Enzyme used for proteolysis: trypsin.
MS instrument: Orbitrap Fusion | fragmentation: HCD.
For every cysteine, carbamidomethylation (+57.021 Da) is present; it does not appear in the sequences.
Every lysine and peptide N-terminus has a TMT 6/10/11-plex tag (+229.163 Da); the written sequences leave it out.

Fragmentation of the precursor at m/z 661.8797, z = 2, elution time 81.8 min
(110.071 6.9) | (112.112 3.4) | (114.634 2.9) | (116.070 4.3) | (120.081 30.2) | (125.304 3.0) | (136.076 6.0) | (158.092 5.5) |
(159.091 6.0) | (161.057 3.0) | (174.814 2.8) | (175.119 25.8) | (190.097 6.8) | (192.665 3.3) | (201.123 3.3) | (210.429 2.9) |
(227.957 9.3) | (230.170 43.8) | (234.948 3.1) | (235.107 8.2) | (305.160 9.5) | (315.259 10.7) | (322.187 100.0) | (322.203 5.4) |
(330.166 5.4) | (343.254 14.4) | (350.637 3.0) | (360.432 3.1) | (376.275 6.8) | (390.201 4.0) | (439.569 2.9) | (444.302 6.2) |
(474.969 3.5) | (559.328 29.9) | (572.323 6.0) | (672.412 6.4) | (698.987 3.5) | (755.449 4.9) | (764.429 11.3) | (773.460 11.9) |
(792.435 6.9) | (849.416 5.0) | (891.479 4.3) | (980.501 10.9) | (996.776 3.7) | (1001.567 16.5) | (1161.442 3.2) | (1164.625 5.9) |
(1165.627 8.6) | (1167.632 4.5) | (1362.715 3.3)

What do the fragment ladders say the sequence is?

From precursor m/z 661.8797 and charge 2+, the neutral mass comes to 1321.745 Da.

Starting from water plus a proton (19.018), the y series reads from the C-terminus:
y1 175.119: +156.101 = R
y2 322.187: +147.068 = F
y? 764.429: +442.242 = an open gap
y? 980.501: +216.072 = a gap consistent with D + T, or E + S
Spacing between the final y ion and MH+: 342.25 = L/I with the terminal +229.16

The b series is read from the N-terminus and starts from a proton (1.007):
b1 343.254: +342.247 = L/I with the terminal +229.16
b2 444.302: +101.048 = T
b3 559.328: +115.026 = D
b4 672.412: +113.084 = L/I
b5 773.460: +101.048 = T
b7 1001.567: +228.107 = a gap consistent with D + L/I, or E + V, or M + P
What is left from the last b ion to MH+ less water: 303.17 = a gap consistent with F + R

What the steps support is LTDLT[228.107 Da]FR; they leave the rest open. Any L could be I.

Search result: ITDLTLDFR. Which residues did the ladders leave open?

Gap 228.107 -> LD (228.111)
Whole peptide: calculated 1321.744 Da, measured 1321.745.

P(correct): 99%
Fragment ions: y1 at 175.12, y2 at 322.19, y6 at 764.43, y8 at 980.50, b1 at 343.25, b2 at 444.30, b3 at 559.33, b4 at 672.41, b5 at 773.46, b7 at 1001.57, y1-NH3 at 158.09, y2-NH3 at 305.16, b5-H2O at 755.45, a1 at 315.26, int. TDL at 330.17, immonium F at 120.08, whole tag at 230.17